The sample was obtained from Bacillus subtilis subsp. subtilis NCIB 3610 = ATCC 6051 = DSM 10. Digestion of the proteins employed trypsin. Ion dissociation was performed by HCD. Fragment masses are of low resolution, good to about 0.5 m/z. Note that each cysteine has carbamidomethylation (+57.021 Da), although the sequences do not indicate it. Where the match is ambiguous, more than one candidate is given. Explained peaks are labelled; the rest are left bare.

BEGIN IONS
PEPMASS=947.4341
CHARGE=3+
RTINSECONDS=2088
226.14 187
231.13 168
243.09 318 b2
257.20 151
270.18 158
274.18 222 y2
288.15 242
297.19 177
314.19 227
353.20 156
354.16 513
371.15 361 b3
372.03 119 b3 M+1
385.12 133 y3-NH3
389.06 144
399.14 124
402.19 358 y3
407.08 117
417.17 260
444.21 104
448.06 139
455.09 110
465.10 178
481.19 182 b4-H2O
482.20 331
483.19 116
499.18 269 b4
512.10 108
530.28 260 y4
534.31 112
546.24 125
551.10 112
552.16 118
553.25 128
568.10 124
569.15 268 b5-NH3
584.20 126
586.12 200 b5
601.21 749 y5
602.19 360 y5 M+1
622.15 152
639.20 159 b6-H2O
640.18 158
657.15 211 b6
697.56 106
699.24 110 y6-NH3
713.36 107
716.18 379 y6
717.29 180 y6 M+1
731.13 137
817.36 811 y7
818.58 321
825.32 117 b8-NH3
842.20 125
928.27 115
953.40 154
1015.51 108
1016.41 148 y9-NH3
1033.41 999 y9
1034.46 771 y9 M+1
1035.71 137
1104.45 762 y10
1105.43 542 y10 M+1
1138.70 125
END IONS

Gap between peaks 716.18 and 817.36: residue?
The separation is 101.18, consistent with threonine (T) at residue mass 101.05.

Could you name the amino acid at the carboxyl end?
Arginine, written R.

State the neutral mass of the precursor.
Taking the proton mass 1.00728 off the m/z and then multiplying by 3 gives 2839.280 Da.

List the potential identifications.
QNQQSAGQQGQFGTEFASETDAQQVR
Estimated confidence: firm

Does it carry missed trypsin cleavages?
Zero.

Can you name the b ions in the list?
b2, b3, b4, b5 and b6.

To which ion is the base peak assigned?
Ion y9 is the peak at m/z 1033.41: the last 9 residues (SETDAQQVR), charge 1+.

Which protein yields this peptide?
Small, acid-soluble spore protein gamma-type (sspE, P07784), residues 45 to 70.